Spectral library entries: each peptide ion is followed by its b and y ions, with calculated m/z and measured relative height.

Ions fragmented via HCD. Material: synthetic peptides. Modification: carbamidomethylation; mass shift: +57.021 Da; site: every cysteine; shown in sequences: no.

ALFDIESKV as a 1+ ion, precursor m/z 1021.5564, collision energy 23
1) (333.21) 290 "y3"
2) (447.22) 580 "b4"
3) (462.26) 440 "y4"
4) (560.31) 530 "b5"
5) (575.34) 430 "y5"
6) (689.35) 900 "b6"
7) (776.38) 870 "b7"
8) (904.48) 1000 "b8"

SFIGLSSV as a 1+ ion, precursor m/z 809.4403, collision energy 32
1) (118.09) 30 "y1"
2) (205.12) 240 "y2"
3) (235.11) 810 "b2"
4) (292.15) 250 "y3"
5) (348.19) 240 "b3"
6) (405.21) 1000 "b4"
7) (462.26) 90 "y5"
8) (518.30) 180 "b5"
9) (575.34) 160 "y6"
10) (605.33) 50 "b6"

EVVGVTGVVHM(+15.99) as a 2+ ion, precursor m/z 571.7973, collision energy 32
1) (166.05) 110 "y1"
2) (229.12) 730 "b2"
3) (303.11) 700 "y2"
4) (328.19) 60 "b3"
5) (330.16) 40 "y6++"
6) (379.70) 10 "y7++"
7) (385.21) 180 "b4"
8) (402.18) 290 "y3"
9) (457.74) 30 "y9++"
10) (484.28) 20 "b5"
11) (501.25) 70 "y4"
12) (558.27) 390 "y5"
13) (659.32) 1000 "y6"
14) (758.39) 160 "y7"
15) (815.41) 800 "y8"
16) (914.48) 400 "y9"

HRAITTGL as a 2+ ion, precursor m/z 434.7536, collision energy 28
1) (132.10) 630 "y1"
2) (189.12) 1000 "y2"
3) (239.65) 110 "b4++"
4) (290.17) 640 "y3"
5) (294.17) 170 "b2"
6) (340.70) 420 "b6++"
7) (365.20) 100 "b3"
8) (369.21) 630 "b7++"
9) (391.22) 120 "y4"
10) (478.29) 630 "b4"
11) (575.34) 20 "y6"
12) (579.34) 510 "b5"
13) (680.38) 510 "b6"
14) (731.44) 160 "y7"
15) (737.41) 970 "b7"

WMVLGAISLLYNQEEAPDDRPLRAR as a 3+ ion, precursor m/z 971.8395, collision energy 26
1) (318.13) 778 "b2"
2) (384.75) 185 "y6++"
3) (417.20) 556 "b3"
4) (442.26) 185 "y7++"
5) (530.28) 74 "b4"
6) (583.82) 74 "y10++"
7) (612.39) 37 "y5"
8) (658.34) 148 "b6"
9) (768.50) 111 "y6"
10) (771.42) 37 "b7"
11) (833.92) 74 "y14++"
12) (883.52) 148 "y7"
13) (915.45) 148 "y15++"
14) (971.54) 111 "b9"
15) (971.99) 370 "y16++"
16) (1028.53) 111 "y17++"
17) (1072.05) 519 "y18++"
18) (1128.59) 296 "y19++"
19) (1164.11) 185 "y20++"
20) (1192.62) 1000 "y21++"
21) (1249.16) 704 "y22++"
22) (1298.70) 519 "y23++"
23) (1364.22) 111 "y24++"